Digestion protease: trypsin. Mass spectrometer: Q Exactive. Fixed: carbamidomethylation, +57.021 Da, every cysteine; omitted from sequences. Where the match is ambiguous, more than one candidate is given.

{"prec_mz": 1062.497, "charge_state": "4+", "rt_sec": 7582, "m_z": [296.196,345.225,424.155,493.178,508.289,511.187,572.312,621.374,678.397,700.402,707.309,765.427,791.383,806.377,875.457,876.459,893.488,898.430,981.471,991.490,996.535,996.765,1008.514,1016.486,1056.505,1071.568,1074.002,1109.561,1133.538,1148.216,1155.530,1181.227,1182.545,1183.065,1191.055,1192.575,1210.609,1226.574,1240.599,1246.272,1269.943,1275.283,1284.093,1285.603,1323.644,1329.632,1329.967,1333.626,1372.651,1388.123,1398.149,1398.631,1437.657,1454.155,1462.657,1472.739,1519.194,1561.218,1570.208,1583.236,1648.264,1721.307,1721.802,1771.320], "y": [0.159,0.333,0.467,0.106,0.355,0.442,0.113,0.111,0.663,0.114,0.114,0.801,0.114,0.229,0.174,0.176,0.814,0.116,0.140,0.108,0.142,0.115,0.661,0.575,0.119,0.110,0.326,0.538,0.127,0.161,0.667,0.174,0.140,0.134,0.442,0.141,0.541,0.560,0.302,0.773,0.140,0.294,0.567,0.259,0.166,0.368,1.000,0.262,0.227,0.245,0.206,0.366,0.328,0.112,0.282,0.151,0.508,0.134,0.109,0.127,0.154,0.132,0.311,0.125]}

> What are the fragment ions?
296.20 int(PVV), 345.23 y3, 424.16 b3, 493.18 b4-H2O, 508.29 y4, 511.19 b4, 572.31 int(PVVFE), 621.37 y5, 678.40 y6, 700.40 int(PVVFEK), 707.31 b6, 765.43 y7, 791.38 b13^2, 806.38 b7, 876.46 y8-NH3, 893.49 y8, 898.43 b15^2, 991.49 y9-NH3, 1008.51 y9, 1016.49 y18^2, 1074.00 y19^2, 1109.56 y10, 1155.53 y20^2, 1182.55 y21-NH3^2, 1191.06 y21^2, 1192.58 b10-H2O, 1210.61 y11, 1226.57 y22^2, 1246.27 y33^3, 1275.28 y34^3, 1284.09 y23^2, 1329.63 y35^3, 1329.97 y35^3+i, 1333.63 y24^2, 1372.65 y36^3, 1388.12 b24^2, 1398.15 y25^2, 1437.66 b25^2, 1454.16 y26-NH3^2, 1462.66 y26^2, 1472.74 y13, 1519.19 b26^2, 1583.24 y28^2, 1721.31 y30^2, 1721.80 y30^2+i

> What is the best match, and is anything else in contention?
MEYSPVVFEKLEEVDAAYDAGRCDVYTTDQSGLYGIR
Probability correct: 99%

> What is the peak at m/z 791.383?
What appears at m/z 791.383 is b13^2, namely the first 13 residues (MEYSPVVFEKLEE), charge 2+.

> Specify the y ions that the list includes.
y3, y4, y5, y6, y7, y8, y9, y10, y11, y13, y18, y19, y20, y21, y22, y23, y24, y25, y26, y28, y30, y33, y34, y35 and y36.